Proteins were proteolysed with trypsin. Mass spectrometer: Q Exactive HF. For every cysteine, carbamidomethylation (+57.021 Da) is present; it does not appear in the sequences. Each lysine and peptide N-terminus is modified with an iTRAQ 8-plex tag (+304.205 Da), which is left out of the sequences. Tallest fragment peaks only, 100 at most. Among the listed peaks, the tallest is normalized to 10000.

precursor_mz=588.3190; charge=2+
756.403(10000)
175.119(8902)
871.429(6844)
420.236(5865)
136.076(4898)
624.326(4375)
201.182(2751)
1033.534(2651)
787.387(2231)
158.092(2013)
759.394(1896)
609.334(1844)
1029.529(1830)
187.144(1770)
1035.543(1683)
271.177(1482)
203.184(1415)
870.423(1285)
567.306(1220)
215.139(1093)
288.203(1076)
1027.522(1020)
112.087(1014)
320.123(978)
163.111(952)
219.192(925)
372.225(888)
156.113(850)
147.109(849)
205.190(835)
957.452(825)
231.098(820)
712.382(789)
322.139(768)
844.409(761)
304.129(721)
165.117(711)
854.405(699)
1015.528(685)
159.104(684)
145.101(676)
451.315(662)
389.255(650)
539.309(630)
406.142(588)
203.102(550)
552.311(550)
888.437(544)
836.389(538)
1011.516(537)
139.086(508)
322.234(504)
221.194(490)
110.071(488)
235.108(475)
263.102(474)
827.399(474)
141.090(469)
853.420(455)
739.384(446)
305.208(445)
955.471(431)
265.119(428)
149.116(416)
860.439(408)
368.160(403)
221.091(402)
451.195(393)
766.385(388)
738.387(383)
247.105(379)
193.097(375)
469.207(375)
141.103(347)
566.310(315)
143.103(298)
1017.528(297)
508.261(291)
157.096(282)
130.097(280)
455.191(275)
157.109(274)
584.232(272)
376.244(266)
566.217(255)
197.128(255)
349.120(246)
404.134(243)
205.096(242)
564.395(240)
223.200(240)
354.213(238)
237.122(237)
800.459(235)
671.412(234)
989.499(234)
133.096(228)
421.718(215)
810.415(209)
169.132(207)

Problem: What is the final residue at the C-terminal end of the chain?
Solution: Arginine, written R.

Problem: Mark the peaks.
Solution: 175.119 is y1 +R; 288.203 is y2 +L; 389.255 is y3 +T; 552.311 is y4 +Y; 609.334 is y5 +G; 756.403 is y6 +F; 420.236 is b1 +D; 567.306 is b2 +F; 624.326 is b3 +G; 787.387 is b4 +Y; 888.437 is b5 +T; 157.109 is y1-H2O; 158.092 is y1-NH3; 271.177 is y2-NH3; 372.225 is y3-NH3; 738.387 is y6-H2O; 739.384 is y6-NH3; 870.423 is b5-H2O; 539.309 is a2; 759.394 is a4; 860.439 is a5; 187.144 is int(TL-CO); 193.097 is int(GY-CO); 197.128 is int(TL-H2O); 205.096 is int(FG); 215.139 is int(TL); 221.091 is int(GY); 237.122 is int(YT-CO); 247.105 is int(YT-H2O); 265.119 is int(YT); 304.129 is int(GYT-H2O); 322.139 is int(GYT); 368.160 is int(FGY); 469.207 is int(FGYT); 112.087 is Imm-R-NH3; 136.076 is Imm-Y

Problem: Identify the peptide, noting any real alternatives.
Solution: DFGYTLR
P(correct): 99%

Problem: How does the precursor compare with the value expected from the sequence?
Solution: From the calculated m/z, 588.3217, an error of -4.7 ppm follows.

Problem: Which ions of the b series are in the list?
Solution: b1, b2, b3, b4 and b5.